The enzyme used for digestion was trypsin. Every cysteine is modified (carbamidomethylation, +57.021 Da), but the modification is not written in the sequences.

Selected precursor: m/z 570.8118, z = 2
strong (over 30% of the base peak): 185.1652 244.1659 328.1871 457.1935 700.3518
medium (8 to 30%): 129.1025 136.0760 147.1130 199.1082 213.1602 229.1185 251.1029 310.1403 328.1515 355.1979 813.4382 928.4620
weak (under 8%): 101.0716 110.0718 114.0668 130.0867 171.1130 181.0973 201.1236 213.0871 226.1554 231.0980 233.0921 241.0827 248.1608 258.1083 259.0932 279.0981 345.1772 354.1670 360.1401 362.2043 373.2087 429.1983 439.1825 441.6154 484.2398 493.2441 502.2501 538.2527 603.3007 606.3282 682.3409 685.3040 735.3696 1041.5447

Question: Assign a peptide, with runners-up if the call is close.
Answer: VIDLPTEEPK [0.99]

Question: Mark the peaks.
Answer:
185.1652 a2
700.3518 y6
328.1871 b3
244.1659 y2
457.1935 internal PTEE
213.1602 b2
928.4620 y8
355.1979 y3-H2O
328.1515 internal PTE
199.1082 internal PT
310.1403 internal PTE-H2O
813.4382 y7
229.1185 internal ID
147.1130 y1
129.1025 y1-H2O
201.1236 internal ID-CO
226.1554 y2-H2O
603.3007 y5
259.0932 internal EE
171.1130 internal PT-CO
181.0973 internal PT-H2O
130.0867 y1-NH3
373.2087 y3
502.2501 y4
241.0827 internal EE-H2O
360.1401 internal TEE
682.3409 y6-H2O
1041.5447 y9
231.0980 internal TE
484.2398 y4-H2O
213.0871 internal TE-H2O

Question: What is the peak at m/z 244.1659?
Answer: m/z 244.1659 = y2; the last 2 residues (PK), charge 1+.

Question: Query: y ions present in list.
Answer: y1, y2, y3, y4, y5, y6, y7, y8 and y9.